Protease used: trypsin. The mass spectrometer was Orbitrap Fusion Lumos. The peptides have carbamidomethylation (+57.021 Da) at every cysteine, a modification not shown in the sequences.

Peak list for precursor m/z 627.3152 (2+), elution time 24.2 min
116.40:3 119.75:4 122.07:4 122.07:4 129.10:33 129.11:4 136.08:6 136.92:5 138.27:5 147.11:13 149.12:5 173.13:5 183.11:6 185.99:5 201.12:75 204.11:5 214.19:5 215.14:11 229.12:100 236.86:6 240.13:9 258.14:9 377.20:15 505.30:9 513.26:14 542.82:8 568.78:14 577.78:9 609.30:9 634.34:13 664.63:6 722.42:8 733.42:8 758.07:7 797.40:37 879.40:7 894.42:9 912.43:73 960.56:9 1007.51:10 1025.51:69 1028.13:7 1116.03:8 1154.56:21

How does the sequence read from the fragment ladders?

Precursor m/z = 627.3152, charge = 2+, neutral mass = 1252.616 Da.

The y series is read from the C-terminus and starts from water plus a proton (19.018):
y1 147.11: +128.09 = K
y3 377.20: +230.09 = a mass that would fit E + T, or M + V
y4 505.30: +128.10 = K
y5 634.34: +129.04 = E
y6 797.40: +163.06 = Y
y7 912.43: +115.03 = D
y8 1025.51: +113.08 = L/I
y9 1154.56: +129.05 = E
From the end of the y ladder to the whole peptide (MH+): 99.06 = V

These steps get as far as VELDYEK{230.09}K, leaving the gaps open. Each L may be isoleucine.

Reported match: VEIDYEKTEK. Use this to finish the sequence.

TE weighs 230.090, for the gap of 230.09.
The peptide's calculated mass is 1252.619 Da.

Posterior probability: 99%
Interpreted peaks:
ion	m/z
y(1)+	147.11
y(3)+	377.20
y(4)+	505.30
y(5)+	634.34
y(6)+	797.40
y(7)+	912.43
y(8)+	1025.51
y(8)++	513.26
y(9)+	1154.56
y(9)++	577.78
b(2)+	229.12
y(1)-H2O+	129.10
y(2)-H2O+	258.14
y(7)-H2O+	894.42
y(9)-H2O++	568.78
a(2)+	201.12
imm. Y	136.08